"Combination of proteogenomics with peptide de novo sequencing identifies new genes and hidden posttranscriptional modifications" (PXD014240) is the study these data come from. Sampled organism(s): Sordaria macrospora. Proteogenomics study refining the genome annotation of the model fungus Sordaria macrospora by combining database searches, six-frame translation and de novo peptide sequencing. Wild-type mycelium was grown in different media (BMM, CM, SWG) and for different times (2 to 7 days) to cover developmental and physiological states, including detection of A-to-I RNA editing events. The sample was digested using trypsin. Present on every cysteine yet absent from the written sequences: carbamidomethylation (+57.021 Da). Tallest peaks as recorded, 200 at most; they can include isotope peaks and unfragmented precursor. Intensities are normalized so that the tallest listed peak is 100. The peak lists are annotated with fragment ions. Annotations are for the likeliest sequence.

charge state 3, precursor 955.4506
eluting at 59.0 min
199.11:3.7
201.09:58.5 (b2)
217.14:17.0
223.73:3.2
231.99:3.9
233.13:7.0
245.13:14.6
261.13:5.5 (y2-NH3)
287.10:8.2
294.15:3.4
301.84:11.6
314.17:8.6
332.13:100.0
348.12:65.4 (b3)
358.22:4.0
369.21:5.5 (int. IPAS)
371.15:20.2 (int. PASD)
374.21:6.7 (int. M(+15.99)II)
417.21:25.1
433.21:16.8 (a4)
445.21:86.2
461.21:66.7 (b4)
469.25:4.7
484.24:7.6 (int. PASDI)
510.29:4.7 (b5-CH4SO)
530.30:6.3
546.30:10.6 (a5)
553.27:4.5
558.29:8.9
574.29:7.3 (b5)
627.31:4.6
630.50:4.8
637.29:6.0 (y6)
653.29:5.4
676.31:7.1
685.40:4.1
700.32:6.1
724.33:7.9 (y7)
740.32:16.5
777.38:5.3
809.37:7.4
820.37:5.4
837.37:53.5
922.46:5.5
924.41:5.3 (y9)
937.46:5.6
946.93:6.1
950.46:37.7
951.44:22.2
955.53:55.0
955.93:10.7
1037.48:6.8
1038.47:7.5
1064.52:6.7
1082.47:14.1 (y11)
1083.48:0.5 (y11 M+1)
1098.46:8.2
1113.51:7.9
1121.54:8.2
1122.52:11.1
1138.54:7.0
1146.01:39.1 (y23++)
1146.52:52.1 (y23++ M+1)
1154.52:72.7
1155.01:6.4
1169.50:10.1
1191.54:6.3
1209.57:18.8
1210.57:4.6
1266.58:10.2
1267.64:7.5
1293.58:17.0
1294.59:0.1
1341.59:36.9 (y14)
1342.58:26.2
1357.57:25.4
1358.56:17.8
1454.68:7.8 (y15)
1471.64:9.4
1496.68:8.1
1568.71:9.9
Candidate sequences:
1) AEM(+15.99)IIPASDISEHISTAGTEASGTSNMK (0.90)
Formula: C117H194N32O47S2; Theoretical neutral mass: 2863.3216 Da; Explained intensity: 33%; Backbone bonds with an ion: 10 of 27; From protein: Alpha-1,4 glucan phosphorylase (SMACR_09126, A0A8S8ZGG3); Species: Sordaria macrospora; Measured neutral mass: 2863.330 Da